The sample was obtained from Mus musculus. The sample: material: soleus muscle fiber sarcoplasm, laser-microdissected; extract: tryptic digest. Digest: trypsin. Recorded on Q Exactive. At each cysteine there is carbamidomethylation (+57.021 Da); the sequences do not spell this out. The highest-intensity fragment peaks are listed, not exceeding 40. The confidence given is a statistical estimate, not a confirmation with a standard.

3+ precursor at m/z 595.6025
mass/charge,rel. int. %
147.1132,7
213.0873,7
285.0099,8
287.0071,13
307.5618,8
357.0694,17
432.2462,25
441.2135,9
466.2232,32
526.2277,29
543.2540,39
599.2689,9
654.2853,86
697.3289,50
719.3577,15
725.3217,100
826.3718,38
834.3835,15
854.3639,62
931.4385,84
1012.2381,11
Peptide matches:
- [Gln->pyro-Glu]-QREEQAEPDGTEVADK (confident)
Modified residues: cyclisation to pyroglutamate on the N-terminus | Chemical formula: C72H113N21O32 | Precursor mass error: -0.2 ppm | Backbone bonds with an ion: 8 of 15 | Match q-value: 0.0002 | Measured neutral mass: 1783.786 Da | Order not shown by the fragments: Q1-E4, G10-E12, V13-D15
Peak identities:
147.1132: y1
213.0873: int(PD)
432.2462: y4
466.2232: y9^2
526.2277: b4
543.2540: int(REEQ)
599.2689: int(PDGTEV)
654.2853: b5
697.3289: a6
719.3577: y7
725.3217: b6
826.3718: a7
834.3835: y8
854.3639: b7
931.4385: y9